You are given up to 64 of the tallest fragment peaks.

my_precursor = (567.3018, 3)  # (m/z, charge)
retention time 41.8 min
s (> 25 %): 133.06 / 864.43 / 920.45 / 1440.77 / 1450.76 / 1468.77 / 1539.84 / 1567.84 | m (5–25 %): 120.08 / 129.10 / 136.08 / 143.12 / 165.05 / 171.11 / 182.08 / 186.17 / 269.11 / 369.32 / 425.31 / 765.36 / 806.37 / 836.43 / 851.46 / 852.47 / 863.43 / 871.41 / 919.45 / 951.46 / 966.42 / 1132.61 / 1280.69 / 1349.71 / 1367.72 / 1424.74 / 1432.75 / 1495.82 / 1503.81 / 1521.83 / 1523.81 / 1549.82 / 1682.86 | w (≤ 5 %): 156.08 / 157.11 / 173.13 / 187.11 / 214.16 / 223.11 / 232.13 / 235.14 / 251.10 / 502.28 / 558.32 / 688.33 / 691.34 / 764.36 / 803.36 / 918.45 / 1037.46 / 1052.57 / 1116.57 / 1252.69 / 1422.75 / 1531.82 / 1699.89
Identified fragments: 133.06 y1 +N | 232.13 y2 +V | 502.28 b4 | 1280.69 b10 | 1367.72 b11 +S | 1468.77 b12 +T | 1567.84 b13 +V | 1349.71 b11-H2O | 1450.76 b12-H2O | 1549.82 b13-H2O | 1252.69 a10 | 1440.77 a12 | 1539.84 a13 | 1699.89 p | 120.08 imm. F
Putative peptide: RPTFFARKFESTVN (strong, 90%)
Mods: none
Precursor mass error: -0.4 ppm
Intensity explained: 46%
Species: Homo sapiens
Neutral mass: 1698.884 Da

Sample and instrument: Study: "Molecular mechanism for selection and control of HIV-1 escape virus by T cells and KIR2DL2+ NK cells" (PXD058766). The study covers Homo sapiens and Human immunodeficiency virus 1. The sample: strain: CD4.221-C*12:02; material: B lymphoblastoid cells; treatment: HIV-1 NL4-3 PolV472A infection; genotype: virus Pol V472A mutant; time: 3 days post infection; extract: HLA class I peptides (W6/32 immunoprecipitation); fraction: odd fraction pool. The samples were not digested with a protease. Recorded on Q Exactive HF.